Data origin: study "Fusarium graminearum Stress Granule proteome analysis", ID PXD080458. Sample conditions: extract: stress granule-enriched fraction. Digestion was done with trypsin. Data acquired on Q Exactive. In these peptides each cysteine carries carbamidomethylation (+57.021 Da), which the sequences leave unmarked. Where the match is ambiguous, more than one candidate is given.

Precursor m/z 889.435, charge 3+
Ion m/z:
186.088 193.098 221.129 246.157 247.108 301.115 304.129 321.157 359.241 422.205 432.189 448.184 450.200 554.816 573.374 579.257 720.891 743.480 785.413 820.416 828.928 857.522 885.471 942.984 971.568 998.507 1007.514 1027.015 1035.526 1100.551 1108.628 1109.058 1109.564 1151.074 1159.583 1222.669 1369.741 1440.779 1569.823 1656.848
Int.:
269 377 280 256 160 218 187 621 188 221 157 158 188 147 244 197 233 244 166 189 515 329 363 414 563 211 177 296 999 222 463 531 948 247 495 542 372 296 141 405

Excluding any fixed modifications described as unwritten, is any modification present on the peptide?
No reportable modification.

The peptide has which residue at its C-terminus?
R (arginine).

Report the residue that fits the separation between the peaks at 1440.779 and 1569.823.
A gap of 129.044 fits glutamate (E), residue mass 129.043.

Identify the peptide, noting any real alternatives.
GAGYTFGQDISEAFNHNNGLTLIAR (confidence 99%)

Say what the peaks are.
y2 246.157
y3 359.241
y5 573.374
y7 743.480
y8 857.522
y9 971.568
y10 1108.628
y10(2+) 554.816
y11 1222.669
y12 1369.741
y13 1440.779
y13(2+) 720.891
y14 1569.823
y14(2+) 785.413
y15 1656.848
y15(2+) 828.928
y16(2+) 885.471
y17(2+) 942.984
y19(2+) 1035.526
y20(2+) 1109.058
y21(2+) 1159.583
b3 186.088
b5 450.200
y15-NH3(2+) 820.416
y18-NH3(2+) 998.507
y19-NH3(2+) 1027.015
y20-NH3(2+) 1100.551
y21-NH3(2+) 1151.074
b5-H2O 432.189
b6-H2O 579.257
a5 422.205
internal GQD 301.115
internal FGQD 448.184
y20(2+) 13C 1109.564

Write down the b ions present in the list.
b3 and b5.

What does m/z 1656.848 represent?
m/z 1656.848 represents y15, namely the last 15 residues (SEAFNHNNGLTLIAR), charge 1+.

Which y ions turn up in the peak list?
y2, y3, y5, y7, y8, y9, y10, y11, y12, y13, y14, y15, y16, y17, y19, y20 and y21.

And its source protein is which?
Serine/threonine-protein phosphatase (FUG_LOCUS350182, A0A2H3FDA5, Gibberella zeae), residues 234 to 258.